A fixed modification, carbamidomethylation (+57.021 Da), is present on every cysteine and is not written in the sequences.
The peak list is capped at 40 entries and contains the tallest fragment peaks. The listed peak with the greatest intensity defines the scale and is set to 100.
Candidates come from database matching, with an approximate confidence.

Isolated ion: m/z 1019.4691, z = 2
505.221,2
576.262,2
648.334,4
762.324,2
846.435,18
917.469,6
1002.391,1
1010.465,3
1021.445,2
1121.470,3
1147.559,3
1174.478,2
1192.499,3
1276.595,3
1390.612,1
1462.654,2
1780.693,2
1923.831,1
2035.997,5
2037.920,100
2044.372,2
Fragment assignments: [(648.33, "y6"), (846.44, "y8 +PT"), (917.47, "y9 +A"), (1147.56, "y11 +ET"), (1276.60, "y12 +E"), (1462.65, "y14 +GE"), (505.22, "b4"), (576.26, "b5 +A"), (762.32, "b7 +GE"), (1121.47, "b10 +EET"), (1192.50, "b11 +A"), (1390.61, "b13 +PT"), (1002.39, "b9-18"), (1174.48, "b11-18"), (1010.47, "p-18^2"), (2037.92, "p")]
Matches: {"LFDEAGEEETAPTPMSSVK": 0.90}
Theoretical neutral mass: 2036.9249 Da; Precursor mass error: -0.6 ppm; Share of listed intensity explained: 93%; Cleavages seen: 7 of 18; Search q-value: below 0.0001; Protein match: NTF2-like protein (PDIGIT_LOCUS4596, A0A9W4XSV2); Precursor neutral mass: 2036.924 Da; Residues whose order the peaks leave open: L1-E4, G6-E7, E9-T10, P12-T13, P14-K19

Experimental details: The sample under study is from Periconia digitata. Sample details: strain: Y3 (CNCM I-4278); material: mycelium. Protein cleavage by trypsin. Instrument = timsTOF Pro.